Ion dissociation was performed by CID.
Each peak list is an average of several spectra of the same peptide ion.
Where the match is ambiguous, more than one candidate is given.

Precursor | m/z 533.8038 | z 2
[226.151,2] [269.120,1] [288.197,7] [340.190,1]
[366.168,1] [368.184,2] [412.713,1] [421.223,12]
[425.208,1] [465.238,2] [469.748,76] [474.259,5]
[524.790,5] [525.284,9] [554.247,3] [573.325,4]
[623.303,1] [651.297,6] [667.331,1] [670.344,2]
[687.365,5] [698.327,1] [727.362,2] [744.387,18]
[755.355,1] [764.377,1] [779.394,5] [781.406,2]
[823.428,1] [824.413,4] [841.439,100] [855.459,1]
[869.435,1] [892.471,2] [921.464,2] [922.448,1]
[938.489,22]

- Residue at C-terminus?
  Arginine (R)

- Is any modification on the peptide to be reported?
  Negative.

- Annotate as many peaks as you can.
  288.197 (y2 +IR); 474.259 (y4 +GE); 573.325 (y5 +V); 687.365 (y6 +N); 744.387 (y7 +G); 841.439 (y8 +P); 421.223 (y8^2+); 938.489 (y9 +P); 469.748 (y9^2+); 226.151 (b2 +KP); 779.394 (b8); 892.471 (b9 +I); 670.344 (y6-17); 727.362 (y7-17); 823.428 (y8-18); 824.413 (y8-17); 412.713 (y8-17^2+); 921.464 (y9-17); 524.790 (precursor-18^2+); 525.284 (precursor-17^2+); 269.120 (int. PGN); 366.168 (int. PPGN); 368.184 (int. PGNV); 425.208 (int. PGNVG); 465.238 (int. PPGNV); 554.247 (int. PGNVGE)

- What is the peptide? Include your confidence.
    KPPGNVGEIR, high